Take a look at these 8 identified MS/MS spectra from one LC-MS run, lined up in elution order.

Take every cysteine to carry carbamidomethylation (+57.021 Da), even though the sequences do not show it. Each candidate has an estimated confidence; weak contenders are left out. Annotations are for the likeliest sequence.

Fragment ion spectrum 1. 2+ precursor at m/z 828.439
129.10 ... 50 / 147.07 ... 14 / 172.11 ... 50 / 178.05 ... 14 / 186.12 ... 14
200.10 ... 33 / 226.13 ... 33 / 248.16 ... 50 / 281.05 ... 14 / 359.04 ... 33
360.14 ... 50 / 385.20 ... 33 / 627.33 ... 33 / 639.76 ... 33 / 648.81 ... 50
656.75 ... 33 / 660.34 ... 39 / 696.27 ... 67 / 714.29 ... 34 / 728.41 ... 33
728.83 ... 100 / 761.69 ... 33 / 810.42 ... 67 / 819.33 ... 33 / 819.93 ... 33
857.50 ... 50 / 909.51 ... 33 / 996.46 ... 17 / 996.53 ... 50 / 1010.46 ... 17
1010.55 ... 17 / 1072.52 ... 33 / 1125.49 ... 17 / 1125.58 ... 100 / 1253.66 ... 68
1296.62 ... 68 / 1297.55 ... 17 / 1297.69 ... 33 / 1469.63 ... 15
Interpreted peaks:
- 129.10: y1-H2O
- 248.16: y2
- 660.34: b6
- 810.42: y7
- 819.93: precursor-NH3++
- 909.51: y8
- 996.53: y9
- 1125.58: y10
- 1253.66: y11
ID: AMTVKESVYAQSITK
Confidence in the match: fairly confident, 90%

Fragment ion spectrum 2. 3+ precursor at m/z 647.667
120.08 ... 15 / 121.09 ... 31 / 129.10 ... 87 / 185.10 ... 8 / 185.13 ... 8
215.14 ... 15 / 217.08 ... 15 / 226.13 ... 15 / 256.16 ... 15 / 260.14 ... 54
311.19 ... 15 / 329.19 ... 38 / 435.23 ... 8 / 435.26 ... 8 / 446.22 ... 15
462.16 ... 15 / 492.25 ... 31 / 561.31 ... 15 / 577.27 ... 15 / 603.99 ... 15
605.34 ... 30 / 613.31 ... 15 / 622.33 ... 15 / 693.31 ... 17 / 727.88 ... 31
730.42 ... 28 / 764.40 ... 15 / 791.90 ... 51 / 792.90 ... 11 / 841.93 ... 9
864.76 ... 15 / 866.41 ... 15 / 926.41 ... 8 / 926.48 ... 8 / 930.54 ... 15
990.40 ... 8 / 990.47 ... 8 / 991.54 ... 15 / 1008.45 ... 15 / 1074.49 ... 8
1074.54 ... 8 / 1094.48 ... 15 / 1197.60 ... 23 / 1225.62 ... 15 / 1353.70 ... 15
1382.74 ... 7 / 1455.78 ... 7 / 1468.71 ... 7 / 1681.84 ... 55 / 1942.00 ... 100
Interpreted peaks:
- 120.08: immonium F
- 260.14: b2
- 329.19: y3
- 492.25: y4
- 605.34: y5
- 613.31: y11++
- 791.90: y14++
- 991.54: y9
- 1225.62: y11
- 1681.84: y15
ID: MKVEIDSFSGNKIYPGR
Confidence in the match: fairly confident, 90%

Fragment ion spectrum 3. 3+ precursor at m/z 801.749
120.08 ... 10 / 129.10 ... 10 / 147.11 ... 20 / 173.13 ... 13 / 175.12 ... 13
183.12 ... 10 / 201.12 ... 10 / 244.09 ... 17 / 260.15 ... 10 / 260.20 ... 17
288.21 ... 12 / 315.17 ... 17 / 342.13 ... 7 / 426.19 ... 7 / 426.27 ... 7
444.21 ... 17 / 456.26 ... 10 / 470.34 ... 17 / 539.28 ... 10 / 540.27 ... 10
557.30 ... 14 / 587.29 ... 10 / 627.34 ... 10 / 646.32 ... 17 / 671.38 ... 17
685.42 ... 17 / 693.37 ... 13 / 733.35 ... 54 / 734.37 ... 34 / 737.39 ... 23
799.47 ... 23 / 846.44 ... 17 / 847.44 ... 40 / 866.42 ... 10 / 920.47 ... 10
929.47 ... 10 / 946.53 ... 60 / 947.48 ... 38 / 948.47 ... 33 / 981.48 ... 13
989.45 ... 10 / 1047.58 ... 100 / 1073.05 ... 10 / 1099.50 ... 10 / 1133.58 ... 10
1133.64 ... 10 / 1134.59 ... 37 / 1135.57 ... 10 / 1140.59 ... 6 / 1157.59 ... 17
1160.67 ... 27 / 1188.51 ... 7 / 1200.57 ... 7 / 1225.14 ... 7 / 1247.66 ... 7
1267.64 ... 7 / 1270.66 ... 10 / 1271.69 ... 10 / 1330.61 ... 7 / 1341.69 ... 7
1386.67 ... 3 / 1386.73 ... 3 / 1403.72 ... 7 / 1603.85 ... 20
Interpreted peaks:
- 175.12: y1
- 288.21: y2
- 315.17: int. SLN
- 444.21: int. LSQD
- 540.27: b5-H2O
- 627.34: b12-NH3++
- 646.32: y5
- 671.38: b6
- 733.35: y6
- 846.44: y7
- 929.47: y8-H2O
- 947.48: y8
- 1133.58: y10
- 1157.59: b11
- 1270.66: b12
- 1403.72: y13-NH3
ID: DKSLNLPTNSSISVTLSQDDLR
Confidence in the match: fairly confident, 90%

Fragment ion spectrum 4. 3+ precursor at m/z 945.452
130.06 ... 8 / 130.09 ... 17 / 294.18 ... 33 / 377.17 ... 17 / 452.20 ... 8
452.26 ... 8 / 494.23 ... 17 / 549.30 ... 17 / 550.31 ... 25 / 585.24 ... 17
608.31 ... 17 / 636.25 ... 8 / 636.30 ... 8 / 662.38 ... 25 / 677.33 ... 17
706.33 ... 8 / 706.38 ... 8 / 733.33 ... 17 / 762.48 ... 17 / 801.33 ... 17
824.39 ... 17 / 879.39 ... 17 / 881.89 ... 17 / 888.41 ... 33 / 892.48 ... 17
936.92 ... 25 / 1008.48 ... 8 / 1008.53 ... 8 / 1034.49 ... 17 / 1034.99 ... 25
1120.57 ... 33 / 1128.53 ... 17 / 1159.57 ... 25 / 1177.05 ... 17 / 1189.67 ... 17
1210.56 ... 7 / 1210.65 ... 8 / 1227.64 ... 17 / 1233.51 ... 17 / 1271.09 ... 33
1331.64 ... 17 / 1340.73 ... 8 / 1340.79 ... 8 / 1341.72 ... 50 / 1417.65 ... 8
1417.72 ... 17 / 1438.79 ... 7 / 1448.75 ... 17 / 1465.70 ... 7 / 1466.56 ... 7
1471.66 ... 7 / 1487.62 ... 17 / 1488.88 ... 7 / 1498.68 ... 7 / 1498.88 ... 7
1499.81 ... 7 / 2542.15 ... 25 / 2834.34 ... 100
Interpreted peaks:
- 130.09: y1-NH3
- 294.18: y2
- 636.30: b13++
- 801.33: b16++
- 824.39: b9
- 892.48: y7
- 1034.49: y18++
- 1120.57: y9
- 1159.57: y20++
- 1271.09: b24++
- 1331.64: y24++
- 1448.75: y12
- 1487.62: b15
- 2834.34: precursor
ID: ATAGDTHLGGQDFDTNLLDHFKADFK
Confidence in the match: fairly confident, 90%

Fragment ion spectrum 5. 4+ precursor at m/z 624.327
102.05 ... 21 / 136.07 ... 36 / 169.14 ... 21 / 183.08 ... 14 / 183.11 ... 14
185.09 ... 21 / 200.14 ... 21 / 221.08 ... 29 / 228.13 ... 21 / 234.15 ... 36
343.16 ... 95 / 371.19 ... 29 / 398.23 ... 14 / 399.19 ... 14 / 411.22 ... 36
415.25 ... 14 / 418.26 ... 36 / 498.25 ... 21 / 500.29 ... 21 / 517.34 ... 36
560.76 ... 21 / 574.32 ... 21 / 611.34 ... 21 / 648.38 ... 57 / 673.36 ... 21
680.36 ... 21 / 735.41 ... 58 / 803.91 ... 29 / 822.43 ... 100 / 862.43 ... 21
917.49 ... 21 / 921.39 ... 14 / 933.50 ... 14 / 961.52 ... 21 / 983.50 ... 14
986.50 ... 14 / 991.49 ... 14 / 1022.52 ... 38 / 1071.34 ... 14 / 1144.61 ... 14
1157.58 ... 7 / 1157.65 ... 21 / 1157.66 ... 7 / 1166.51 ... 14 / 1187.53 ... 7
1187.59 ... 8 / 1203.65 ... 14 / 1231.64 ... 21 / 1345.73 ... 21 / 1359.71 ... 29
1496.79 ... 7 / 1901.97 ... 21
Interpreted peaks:
- 136.07: immonium Y
- 183.11: b2-H2O
- 399.19: int. SDPV
- 411.22: int. DPVV
- 418.26: y4
- 500.29: int. RETI
- 517.34: y5
- 611.34: b6
- 648.38: y6
- 735.41: y7
- 822.43: y8
- 983.50: y18-NH3++
- 1022.52: y10
- 1231.64: b11
ID: ISDPVVAYRETIQAESSMVALSK
Confidence in the match: fairly confident, 90%

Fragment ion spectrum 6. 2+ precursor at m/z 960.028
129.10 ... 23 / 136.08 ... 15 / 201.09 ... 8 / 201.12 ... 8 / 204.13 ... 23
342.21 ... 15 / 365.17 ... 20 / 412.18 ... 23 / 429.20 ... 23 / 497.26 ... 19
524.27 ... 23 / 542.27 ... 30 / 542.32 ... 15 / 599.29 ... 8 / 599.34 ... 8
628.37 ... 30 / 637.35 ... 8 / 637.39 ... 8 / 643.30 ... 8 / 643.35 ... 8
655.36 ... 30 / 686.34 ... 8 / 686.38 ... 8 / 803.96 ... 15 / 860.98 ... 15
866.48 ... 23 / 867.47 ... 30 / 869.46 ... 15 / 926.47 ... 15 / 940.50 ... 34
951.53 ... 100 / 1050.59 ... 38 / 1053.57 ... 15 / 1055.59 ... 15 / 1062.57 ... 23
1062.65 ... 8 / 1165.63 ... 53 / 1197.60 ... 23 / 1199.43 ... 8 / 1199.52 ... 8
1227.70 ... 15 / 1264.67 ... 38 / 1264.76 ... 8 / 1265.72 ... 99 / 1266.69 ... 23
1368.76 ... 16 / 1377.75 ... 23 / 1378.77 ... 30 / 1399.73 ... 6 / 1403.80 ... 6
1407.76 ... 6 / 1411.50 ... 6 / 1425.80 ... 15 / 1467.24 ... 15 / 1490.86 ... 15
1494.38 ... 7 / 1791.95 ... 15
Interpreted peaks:
- 129.10: y1-H2O
- 201.09: b2
- 204.13: y2
- 429.20: b4
- 524.27: b5-H2O
- 542.27: b5
- 637.35: b6-H2O
- 655.36: b6
- 866.48: y8
- 869.46: b8
- 940.50: b9
- 951.53: precursor-NH3++
- 1050.59: y10
- 1053.57: b10
- 1165.63: y11
- 1264.67: y12
- 1377.75: y13
- 1407.76: b14-NH3
- 1490.86: y14
ID: EALDLIVDAIDKAGYKGK
Confidence in the match: confident, 99%

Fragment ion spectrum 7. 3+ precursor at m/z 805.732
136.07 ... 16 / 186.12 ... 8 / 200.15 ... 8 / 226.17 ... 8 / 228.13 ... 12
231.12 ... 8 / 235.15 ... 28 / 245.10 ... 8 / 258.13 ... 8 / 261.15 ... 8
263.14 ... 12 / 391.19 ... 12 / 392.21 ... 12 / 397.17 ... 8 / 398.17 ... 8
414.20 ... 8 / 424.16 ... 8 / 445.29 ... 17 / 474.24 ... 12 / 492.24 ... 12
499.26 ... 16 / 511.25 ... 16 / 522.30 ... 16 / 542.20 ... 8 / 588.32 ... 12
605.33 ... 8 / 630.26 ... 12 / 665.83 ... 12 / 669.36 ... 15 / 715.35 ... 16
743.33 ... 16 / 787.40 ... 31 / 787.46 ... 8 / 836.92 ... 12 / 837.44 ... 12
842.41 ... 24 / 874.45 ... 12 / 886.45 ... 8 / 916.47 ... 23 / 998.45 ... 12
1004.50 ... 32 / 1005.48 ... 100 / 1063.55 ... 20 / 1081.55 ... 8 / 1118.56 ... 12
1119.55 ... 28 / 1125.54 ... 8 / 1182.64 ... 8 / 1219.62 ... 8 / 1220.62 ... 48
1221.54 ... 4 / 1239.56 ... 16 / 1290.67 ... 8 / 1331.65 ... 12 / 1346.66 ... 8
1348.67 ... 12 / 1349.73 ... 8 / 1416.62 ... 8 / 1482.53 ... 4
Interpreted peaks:
- 743.33: b7
- 787.40: y14++
- 836.92: y15++
- 842.41: b8
- 916.47: y8
- 1063.55: y9
- 1125.54: b11
- 1221.54: b12-H2O
- 1239.56: b12
- 1290.67: y11
ID: AAIEDGWVPGENLFEVNEAINK
Confidence in the match: fairly confident, 90%

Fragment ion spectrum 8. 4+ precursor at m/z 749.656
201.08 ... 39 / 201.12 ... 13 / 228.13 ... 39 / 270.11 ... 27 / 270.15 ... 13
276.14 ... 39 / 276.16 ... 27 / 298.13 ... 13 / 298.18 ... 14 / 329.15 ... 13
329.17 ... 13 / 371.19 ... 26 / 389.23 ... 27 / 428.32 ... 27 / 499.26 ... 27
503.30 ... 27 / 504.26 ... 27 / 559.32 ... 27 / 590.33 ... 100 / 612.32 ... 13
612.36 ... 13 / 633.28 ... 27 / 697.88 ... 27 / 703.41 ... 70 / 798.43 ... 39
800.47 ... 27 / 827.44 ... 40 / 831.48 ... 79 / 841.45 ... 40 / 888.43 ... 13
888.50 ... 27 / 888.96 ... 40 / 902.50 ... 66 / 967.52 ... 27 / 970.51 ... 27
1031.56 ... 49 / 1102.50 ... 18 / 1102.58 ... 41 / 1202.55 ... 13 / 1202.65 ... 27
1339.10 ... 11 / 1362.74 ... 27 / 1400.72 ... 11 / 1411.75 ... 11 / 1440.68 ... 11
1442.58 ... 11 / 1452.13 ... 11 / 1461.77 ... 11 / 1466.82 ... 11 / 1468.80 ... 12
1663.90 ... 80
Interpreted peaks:
- 228.13: b2
- 276.16: y2
- 329.15: int. EAQ
- 371.19: int. LEQ
- 503.30: y4
- 590.33: y5
- 697.88: b12++
- 703.41: y6
- 831.48: y7
- 841.45: b15++
- 888.96: b16-H2O++
- 902.50: y8
- 970.51: y18-H2O++
- 1031.56: y9
- 1102.58: y10
ID: INVLEQELVRAEAESLVAEAQLSNITR
Confidence in the match: fairly confident, 90%

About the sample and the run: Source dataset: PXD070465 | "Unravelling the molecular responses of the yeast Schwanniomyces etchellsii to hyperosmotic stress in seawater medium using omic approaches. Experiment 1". Sample details: organism: Schwanniomyces etchellsii; strain: CECT 11406; material: yeast cells. The protein sample was treated with trypsin for digestion. Acquisition was done on TripleTOF 6600+.